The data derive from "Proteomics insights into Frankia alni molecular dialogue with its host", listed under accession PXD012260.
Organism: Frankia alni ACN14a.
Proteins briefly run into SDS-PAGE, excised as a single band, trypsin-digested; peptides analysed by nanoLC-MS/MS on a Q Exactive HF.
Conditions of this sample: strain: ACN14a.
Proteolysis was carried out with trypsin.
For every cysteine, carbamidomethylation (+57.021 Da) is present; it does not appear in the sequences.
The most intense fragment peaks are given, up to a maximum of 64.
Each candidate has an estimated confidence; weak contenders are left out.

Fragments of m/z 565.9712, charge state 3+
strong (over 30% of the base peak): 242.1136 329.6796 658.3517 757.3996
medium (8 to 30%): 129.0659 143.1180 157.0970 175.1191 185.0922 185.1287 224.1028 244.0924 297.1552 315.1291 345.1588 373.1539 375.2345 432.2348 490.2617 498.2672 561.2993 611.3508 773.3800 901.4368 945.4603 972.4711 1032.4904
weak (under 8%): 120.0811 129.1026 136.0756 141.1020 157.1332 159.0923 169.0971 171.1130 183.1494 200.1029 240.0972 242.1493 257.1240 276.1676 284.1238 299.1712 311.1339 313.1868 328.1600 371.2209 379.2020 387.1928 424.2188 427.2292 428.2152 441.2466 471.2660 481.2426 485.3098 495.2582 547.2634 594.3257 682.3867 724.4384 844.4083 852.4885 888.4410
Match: AVQQALLAGADPADVTR
Est. probability: 99%
Elemental formula: C72H122N22O25; Mass error: -2.0 ppm; Bonds covered: 15 of 16; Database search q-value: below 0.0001; Source protein: Carbamoyl phosphate synthase large chain (carB, Q0RF81); Organism: Frankia alni
Peak assignments: int(AG) (129.0659), int(PA-CO) (141.1020), a2 (143.1180), int(AL-CO) (157.1332), int(PA) (169.0971), b2 (171.1130), y1 (175.1191), int(AL) (185.1287), int(QA) (200.1029), int(LAG) (242.1493), int(GAD) (244.0924), int(QQ) (257.1240), y2 (276.1676), int(ADP) (284.1238), b3 (299.1712), int(QAL) (313.1868), int(AGAD) (315.1291), int(QQA) (328.1600), y6++ (329.6796), y3 (375.2345), y7++ (387.1928), b4 (427.2292), int(QQAL) (441.2466), b5-NH3 (481.2426), y4 (490.2617), b5 (498.2672), y5 (561.2993), b6-NH3 (594.3257), b6 (611.3508), y6 (658.3517), b7 (724.4384), y7 (773.3800), y8 (844.4083), b9 (852.4885), y9 (901.4368), y10 (972.4711)